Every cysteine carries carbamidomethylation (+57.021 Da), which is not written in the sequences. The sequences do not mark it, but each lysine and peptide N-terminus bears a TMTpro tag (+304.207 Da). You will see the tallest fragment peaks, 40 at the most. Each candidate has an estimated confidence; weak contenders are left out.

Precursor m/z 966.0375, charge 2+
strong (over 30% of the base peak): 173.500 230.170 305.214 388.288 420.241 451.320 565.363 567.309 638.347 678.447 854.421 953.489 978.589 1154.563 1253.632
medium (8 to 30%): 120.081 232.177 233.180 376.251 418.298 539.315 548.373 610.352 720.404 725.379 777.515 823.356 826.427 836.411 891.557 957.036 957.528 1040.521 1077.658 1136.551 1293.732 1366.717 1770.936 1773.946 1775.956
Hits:
#1 DFASEVSNVLNK | 0.99
PTMs: only the fixed ones
Molecular formula: C73[13C]14H141N17[15N]4O27
Monoisotopic mass: 1930.0657 Da
Protein's organism: Rattus norvegicus
Neutral mass: 1930.060 Da
Assignments: F immonium = 120.08; whole tag = 305.21; b1 = 420.24; y1 = 451.32; a2 = 539.32; y2 = 565.36; b2 = 567.31; a3 = 610.35; b3 = 638.35; y3 = 678.45; b4 = 725.38; y4 = 777.52; a5 = 826.43; b5-H2O = 836.41; b5 = 854.42; y5 = 891.56; b6 = 953.49; p-H2O++ = 957.04; p-NH3++ = 957.53; y6 = 978.59; b7 = 1040.52; y7 = 1077.66; b8-H2O = 1136.55; b8 = 1154.56; b9 = 1253.63; y9 = 1293.73; b10 = 1366.72

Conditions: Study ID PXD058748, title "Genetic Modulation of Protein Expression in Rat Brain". Origin (species): Rattus norvegicus. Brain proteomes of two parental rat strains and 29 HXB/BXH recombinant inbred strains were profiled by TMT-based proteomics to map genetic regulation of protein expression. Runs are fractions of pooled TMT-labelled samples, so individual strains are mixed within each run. Conditions of this sample: material: whole brain. Protease for the digest: trypsin. Which instrument and fragmentation? Orbitrap Fusion and HCD.